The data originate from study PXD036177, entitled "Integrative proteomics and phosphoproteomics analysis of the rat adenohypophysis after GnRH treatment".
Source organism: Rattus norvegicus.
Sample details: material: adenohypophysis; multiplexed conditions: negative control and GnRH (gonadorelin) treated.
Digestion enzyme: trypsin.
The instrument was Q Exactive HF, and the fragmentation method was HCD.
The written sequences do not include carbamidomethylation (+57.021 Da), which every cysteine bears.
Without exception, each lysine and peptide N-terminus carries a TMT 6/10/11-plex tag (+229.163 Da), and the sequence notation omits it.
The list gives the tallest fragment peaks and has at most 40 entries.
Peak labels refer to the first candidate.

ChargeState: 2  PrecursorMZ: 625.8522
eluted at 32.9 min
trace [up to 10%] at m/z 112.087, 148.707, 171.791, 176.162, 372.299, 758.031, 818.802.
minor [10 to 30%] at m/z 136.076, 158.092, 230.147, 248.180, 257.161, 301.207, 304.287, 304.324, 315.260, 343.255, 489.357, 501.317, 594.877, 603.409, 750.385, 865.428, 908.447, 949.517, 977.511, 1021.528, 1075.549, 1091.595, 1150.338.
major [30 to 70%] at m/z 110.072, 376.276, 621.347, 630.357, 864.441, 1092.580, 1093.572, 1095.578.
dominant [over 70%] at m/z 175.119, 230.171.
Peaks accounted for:
ion	m/z
Imm-R-NH3	112.087
Imm-Y	136.076
y_1-NH3+	158.092
y_1+	175.119
intact tag	230.171
y_2-NH3+	257.161
a_1+	315.260
b_1+	343.255
y_4+	501.317
b_3+	621.347
y_5+	630.357
b_4+	750.385
b_5+	864.441
y_7+	908.447
a_6+	949.517
b_6+	977.511
Putative peptide: LYDENIVR
Conf.: 99%
Modified residues: only the fixed ones
Elemental formula: C53[13C]4H92N13[15N]O17
Intensity explained: 52%
Backbone bonds with an ion: 6 of 7
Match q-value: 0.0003
Protein match: Cilia- and flagella-associated protein 300 (Cfap300, Q68FQ4)
Protein positions: 114-121
Order not fixed by the main ion series: Y2-D3